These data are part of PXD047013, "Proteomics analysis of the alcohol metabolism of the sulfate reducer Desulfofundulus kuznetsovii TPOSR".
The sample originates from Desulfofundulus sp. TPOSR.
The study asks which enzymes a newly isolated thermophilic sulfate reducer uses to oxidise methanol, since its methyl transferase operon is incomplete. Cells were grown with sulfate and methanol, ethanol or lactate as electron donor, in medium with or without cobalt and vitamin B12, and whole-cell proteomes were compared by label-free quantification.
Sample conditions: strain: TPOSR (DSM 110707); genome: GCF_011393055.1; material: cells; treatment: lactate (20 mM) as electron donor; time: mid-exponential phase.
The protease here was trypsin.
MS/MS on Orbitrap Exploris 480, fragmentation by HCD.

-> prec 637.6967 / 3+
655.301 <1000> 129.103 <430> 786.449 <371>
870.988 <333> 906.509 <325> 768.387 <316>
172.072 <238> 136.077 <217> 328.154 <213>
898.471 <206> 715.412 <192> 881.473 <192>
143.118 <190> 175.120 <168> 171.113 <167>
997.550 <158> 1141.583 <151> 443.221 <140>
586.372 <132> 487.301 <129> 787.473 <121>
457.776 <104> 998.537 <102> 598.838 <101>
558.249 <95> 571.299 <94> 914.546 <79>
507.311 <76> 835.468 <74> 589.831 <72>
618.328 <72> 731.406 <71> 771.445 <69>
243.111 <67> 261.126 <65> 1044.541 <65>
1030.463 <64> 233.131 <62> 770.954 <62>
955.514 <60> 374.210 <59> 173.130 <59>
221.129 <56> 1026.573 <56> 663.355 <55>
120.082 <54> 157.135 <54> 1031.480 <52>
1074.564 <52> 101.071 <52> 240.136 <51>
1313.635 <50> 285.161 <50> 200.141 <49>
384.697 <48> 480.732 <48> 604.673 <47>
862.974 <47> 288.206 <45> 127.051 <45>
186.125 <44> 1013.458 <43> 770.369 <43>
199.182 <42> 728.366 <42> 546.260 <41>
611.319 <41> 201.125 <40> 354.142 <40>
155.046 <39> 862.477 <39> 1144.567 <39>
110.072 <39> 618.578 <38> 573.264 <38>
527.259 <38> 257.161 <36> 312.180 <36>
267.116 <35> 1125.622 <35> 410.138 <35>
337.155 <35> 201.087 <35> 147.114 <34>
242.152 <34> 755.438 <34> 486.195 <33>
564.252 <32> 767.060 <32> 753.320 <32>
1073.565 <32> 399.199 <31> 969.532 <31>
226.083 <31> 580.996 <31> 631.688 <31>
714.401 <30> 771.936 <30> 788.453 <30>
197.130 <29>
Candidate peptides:
1. VAAEIREEVKAEVAQLR [confident, 99%]
Theoretical neutral mass: 1910.0585 Da | Error: +5.1 ppm | Matched intensity: 35% | Backbone bonds with an ion: 13 of 16 | Protein: Bifunctional protein FolD (folD, A0A1M6I5N1) | Position in protein: 11-27 | Order not fixed by the main ion series: R6-E8, A14-Q15
Peak identities:
101.071 → Q immonium
143.118 → a2
171.113 → b2
175.120 → y1
242.152 → b3
288.206 → y2
312.180 → b6-NH3(2+)
457.776 → y8(2+)
487.301 → y4
507.311 → y9(2+)
580.996 → y15(3+)
586.372 → y5
589.831 → b11-H2O(2+)
598.838 → b11(2+)
604.673 → y16(3+)
631.688 → precursor-H2O(3+)
663.355 → b12(2+)
714.401 → y12(2+)
715.412 → y6
770.954 → y13(2+)
786.449 → y7
835.468 → y14(2+)
862.477 → y15-NH3(2+)
862.974 → y15-NH3(2+) iso1
870.988 → y15(2+)
898.471 → b8
906.509 → y16(2+)
914.546 → y8
1125.622 → b10
Likely also present: GNLNQAGDPYLLPDMHR [z=3] - b2 172.072, b4 399.199, y3 443.221, b5 527.259, y4 558.249, y5 655.301, y6 768.387, y7 881.473, b10 1030.463, y8 1044.541, y9 1141.583, y11 1313.635